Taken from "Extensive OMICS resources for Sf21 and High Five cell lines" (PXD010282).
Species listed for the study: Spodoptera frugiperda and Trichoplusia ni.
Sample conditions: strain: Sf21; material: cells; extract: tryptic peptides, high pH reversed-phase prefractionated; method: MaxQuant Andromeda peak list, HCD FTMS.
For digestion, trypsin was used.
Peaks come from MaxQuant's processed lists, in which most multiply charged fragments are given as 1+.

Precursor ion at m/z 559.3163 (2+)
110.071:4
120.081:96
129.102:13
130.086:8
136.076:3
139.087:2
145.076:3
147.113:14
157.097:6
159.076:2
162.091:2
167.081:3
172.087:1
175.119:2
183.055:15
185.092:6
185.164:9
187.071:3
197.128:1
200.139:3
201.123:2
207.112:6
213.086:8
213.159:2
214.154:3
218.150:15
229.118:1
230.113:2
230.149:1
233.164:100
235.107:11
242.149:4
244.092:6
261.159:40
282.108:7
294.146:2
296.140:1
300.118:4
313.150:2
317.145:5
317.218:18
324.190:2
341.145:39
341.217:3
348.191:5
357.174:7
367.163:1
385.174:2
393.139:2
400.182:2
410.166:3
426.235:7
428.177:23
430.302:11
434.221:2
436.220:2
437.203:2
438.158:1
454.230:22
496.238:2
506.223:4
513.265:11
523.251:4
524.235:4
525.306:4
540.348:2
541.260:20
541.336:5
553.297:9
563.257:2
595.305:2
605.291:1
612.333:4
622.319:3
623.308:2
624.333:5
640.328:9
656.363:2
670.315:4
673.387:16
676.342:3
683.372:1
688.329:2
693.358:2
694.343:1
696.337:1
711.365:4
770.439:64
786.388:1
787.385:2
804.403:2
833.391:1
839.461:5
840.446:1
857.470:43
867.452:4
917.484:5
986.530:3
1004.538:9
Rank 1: IFSPDQIVAK (prob. 99%)
PTMs: none; Molecular formula: C52H84N12O15; Calculated monoisotopic mass: 1116.6179 Da; Bonds covered: 8 of 9; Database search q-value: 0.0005; Neutral mass: 1116.618 Da; Order taken from the database: D5-Q6
Peak annotations: y1 = 147.113; y2 = 218.150; y3 = 317.218; y4 = 430.302; y6 = 673.387; y7 = 770.439; y8 = 857.470; y9 = 1004.538; b2 = 261.159; b3 = 348.191; b6 = 688.329; y1-H2O = 129.102; y1-NH3 = 130.086; y2-H2O = 200.139; y2-NH3 = 201.123; y5-NH3 = 541.336; y6-NH3 = 656.363; y8-H2O = 839.461; y8-NH3 = 840.446; y9-H2O = 986.530; b6-H2O = 670.315; a2 = 233.164; int SP-CO = 157.097; int SP-H2O = 167.081; int SP = 185.092; int IV-CO = 185.164; int FS-CO = 207.112; int PD = 213.086; int IV = 213.159; int QI-CO = 214.154; int FS = 235.107; int QI = 242.149; int DQ = 244.092; int SPD-H2O = 282.108; int SPD = 300.118; int PDQ = 341.145; int QIV = 341.217; int DQI = 357.174; int SPDQ = 428.177; int PDQI = 454.230; int PDQIV = 553.297; int PDQIVA = 624.333; imm. F = 120.081